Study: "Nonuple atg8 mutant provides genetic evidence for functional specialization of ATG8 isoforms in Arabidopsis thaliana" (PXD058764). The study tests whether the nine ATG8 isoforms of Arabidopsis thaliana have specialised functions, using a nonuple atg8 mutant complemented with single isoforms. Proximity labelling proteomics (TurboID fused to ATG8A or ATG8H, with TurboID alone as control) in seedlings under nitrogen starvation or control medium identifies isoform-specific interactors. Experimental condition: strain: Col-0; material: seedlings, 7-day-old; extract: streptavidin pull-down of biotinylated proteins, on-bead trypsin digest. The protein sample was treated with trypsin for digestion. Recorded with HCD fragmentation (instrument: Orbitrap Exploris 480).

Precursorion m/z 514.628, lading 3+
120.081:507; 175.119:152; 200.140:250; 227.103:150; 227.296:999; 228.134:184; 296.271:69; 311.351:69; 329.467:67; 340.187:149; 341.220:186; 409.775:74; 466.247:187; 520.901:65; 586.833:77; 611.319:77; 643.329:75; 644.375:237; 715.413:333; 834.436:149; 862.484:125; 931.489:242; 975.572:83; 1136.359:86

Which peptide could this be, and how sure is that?
NIIPELFAENLIR
Chance of being right: 0.99
Competing matches: none

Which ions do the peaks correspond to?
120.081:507 [imm. F]; 175.119:152 [y1+]; 200.140:250 [a2+]; 227.103:150 [internal PE]; 227.296:999 [?]; 228.134:184 [b2+]; 296.271:69 [?]; 311.351:69 [?]; 329.467:67 [?]; 340.187:149 [internal IPE]; 341.220:186 [b3+]; 409.775:74 [?]; 466.247:187 [?]; 520.901:65 [?]; 586.833:77 [?]; 611.319:77 [?]; 643.329:75 [?]; 644.375:237 [y5+]; 715.413:333 [y6+]; 834.436:149 [?]; 862.484:125 [y7+]; 931.489:242 [?]; 975.572:83 [y8+]; 1136.359:86 [?]

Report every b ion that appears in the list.
b2 and b3.